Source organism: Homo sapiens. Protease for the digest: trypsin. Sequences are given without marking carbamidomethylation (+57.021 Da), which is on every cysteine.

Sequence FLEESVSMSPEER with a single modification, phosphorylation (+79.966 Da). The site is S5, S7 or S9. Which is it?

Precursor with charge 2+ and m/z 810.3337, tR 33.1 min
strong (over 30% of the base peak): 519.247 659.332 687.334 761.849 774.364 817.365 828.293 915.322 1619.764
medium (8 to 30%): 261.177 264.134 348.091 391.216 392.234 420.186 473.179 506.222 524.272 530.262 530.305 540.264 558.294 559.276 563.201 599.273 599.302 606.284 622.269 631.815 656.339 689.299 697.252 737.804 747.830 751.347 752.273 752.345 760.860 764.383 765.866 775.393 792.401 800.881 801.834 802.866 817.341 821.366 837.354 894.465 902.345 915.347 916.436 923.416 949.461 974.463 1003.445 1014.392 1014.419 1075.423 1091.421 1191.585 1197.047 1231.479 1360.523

y5 at 697.252, y6 at 828.293 and b8 at 923.416 can be explained by S9 but not by S7. y5 at 697.252, y6 at 828.293 and y7 at 915.322: consistent with S9, not with S5. Site: S9. Peptide: FLEESVSMS[+79.9663]PEER.

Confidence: 99%
Annotated peaks: b4 at 519.247, y4 at 530.262, y5-98 at 599.273, b5 at 606.284, b6-18 at 687.334, y5 at 697.252, b7-18 at 774.364, y7-98 at 817.341, y6 at 828.293, y7 at 915.322, b8 at 923.416, y9-98 at 1003.445, y8 at 1014.392